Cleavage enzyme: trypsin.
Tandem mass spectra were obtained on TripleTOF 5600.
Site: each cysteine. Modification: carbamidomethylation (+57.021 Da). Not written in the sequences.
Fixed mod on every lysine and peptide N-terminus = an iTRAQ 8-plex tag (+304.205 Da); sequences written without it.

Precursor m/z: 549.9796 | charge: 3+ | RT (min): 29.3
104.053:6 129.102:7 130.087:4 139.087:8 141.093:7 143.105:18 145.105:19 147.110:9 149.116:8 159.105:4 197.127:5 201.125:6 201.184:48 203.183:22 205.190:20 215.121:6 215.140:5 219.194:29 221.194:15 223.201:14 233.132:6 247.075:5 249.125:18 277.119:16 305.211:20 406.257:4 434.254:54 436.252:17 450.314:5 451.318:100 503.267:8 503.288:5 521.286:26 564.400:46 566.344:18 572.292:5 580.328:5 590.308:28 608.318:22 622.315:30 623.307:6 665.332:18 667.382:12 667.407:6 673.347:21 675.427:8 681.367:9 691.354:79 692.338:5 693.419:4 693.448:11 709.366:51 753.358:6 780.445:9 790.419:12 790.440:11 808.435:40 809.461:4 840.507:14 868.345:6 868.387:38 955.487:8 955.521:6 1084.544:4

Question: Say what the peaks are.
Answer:
201.125 → internal TV
249.125 → internal FE-CO
277.119 → internal FE
305.211 → cleaved tag
406.257 → a1
434.254 → b1
451.318 → y1
521.286 → b2
564.400 → y2
580.328 → a3
590.308 → b3-H2O
608.318 → b3
675.427 → y3-H2O
681.367 → a4
691.354 → b4-H2O
693.448 → y3
709.366 → b4
790.419 → b5-H2O
808.435 → b5
840.507 → y4
1084.544 → b7

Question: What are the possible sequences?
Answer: ESSTVFELK
P(correct): 90%

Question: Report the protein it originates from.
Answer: Elongin B (ELOB, A0ABI7WK18), residues 47 to 55.